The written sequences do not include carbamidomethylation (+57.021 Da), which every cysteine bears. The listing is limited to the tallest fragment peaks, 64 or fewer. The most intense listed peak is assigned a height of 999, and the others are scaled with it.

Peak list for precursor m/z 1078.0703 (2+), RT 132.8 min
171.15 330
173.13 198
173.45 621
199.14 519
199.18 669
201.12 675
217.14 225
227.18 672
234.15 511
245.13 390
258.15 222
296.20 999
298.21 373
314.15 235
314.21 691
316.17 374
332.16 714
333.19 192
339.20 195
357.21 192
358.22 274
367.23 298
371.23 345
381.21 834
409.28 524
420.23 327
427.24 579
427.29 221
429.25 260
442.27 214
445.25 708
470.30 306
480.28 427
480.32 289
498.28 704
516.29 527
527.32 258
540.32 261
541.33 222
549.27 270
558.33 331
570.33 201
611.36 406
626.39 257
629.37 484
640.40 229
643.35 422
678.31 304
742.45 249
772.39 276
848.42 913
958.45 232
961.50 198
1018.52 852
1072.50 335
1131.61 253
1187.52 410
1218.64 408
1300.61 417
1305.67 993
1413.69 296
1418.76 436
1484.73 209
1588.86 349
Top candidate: IISLMLAILDNGEEYVFSK
Match confidence: high
Chemical formula: C99H159N21O30S; Monoisotopic mass: 2154.1282 Da; Precursor mass error: -1.0 ppm; Matched intensity: 45%; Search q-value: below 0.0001; Order not fixed by the main ion series: G12-E13, S18-K19
Fragment ions: 296.20 -> b3-H2O, 381.21 -> y3, 332.16 -> internal SLM, 445.25 -> internal ISLM, 314.21 -> b3, 227.18 -> b2, 199.18 -> a2, 409.28 -> b4-H2O, 234.15 -> y2, 480.28 -> y4, 643.35 -> y5, 1300.61 -> y11, 1187.52 -> y10, 316.17 -> internal MLA, 298.21 -> internal LAI, 1072.50 -> y9, 558.33 -> b5, 1413.69 -> y12, 772.39 -> y6, 358.22 -> internal LML, 540.32 -> b5-H2O, 429.25 -> internal LMLA, 742.45 -> b7, 314.15 -> internal SLM-H2O, 958.45 -> y8, 427.29 -> b4, 1484.73 -> y13

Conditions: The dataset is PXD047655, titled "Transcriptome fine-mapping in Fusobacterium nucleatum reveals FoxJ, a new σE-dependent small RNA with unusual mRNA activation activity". This sample is of Fusobacterium nucleatum subsp. nucleatum ATCC 23726 origin. Sample conditions: strain: ATCC 23726; material: cells; genome: NZ_CP028109.1. Protease for the digest: trypsin. Acquired on Orbitrap Fusion with HCD.